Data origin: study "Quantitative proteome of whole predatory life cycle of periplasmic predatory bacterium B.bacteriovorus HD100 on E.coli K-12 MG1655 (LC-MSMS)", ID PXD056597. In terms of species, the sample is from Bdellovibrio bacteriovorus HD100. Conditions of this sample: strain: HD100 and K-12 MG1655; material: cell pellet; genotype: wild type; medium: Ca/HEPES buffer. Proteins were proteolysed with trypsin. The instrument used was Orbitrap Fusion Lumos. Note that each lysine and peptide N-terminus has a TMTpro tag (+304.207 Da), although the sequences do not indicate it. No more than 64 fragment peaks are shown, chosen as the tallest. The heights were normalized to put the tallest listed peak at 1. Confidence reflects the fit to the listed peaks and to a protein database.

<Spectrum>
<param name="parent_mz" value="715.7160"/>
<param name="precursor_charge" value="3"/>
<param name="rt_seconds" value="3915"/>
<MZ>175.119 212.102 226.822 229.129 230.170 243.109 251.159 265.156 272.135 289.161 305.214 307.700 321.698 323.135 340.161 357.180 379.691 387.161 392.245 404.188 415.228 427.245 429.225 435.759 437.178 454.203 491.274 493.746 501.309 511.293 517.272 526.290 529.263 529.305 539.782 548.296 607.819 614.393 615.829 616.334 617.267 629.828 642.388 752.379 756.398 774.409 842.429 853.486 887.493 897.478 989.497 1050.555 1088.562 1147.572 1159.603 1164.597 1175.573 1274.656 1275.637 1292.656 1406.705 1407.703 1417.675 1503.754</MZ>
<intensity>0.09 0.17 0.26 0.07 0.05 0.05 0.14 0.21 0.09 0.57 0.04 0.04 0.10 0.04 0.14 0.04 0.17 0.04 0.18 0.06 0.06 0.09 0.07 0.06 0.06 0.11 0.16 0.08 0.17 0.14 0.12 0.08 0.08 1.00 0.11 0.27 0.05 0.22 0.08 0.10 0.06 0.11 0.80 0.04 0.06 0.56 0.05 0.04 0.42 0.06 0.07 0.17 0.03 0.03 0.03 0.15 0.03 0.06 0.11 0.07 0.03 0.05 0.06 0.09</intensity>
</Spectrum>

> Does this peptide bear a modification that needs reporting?
No, nothing to report.

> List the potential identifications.
SHLPNQNYLGTVLDNR (confidence 0.99)

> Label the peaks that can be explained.
175.119 = y1 | 212.102 = int PN | 243.109 = int NQ | 265.156 = b2²⁺ | 272.135 = y2-NH3 | 289.161 = y2 | 305.214 = intact tag | 321.698 = b3²⁺ | 340.161 = int PNQ | 387.161 = y3-NH3 | 392.245 = b1 | 404.188 = y3 | 427.245 = b5²⁺ | 454.203 = int PNQN | 491.274 = b6²⁺ | 501.309 = a2 | 511.293 = b2-H2O | 517.272 = y4 | 529.305 = b2 | 539.782 = b7-NH3²⁺ | 548.296 = b7²⁺ | 614.393 = a3 | 616.334 = y5 | 617.267 = int PNQNY | 629.828 = b8²⁺ | 642.388 = b3 | 752.379 = y13²⁺ | 756.398 = y7-H2O | 774.409 = y7 | 853.486 = b5 | 887.493 = y8 | 1050.555 = y9 | 1147.572 = y10-NH3 | 1164.597 = y10 | 1274.656 = y11-H2O | 1275.637 = y11-NH3 | 1292.656 = y11 | 1406.705 = y12 | 1503.754 = y13
Likely interfering peptide: HSDNVEAVFSMAQIHR/3 at m/z 715.70, with 842.429 = y7 | 989.497 = y8 | 1088.562 = y9 | 1159.603 = y10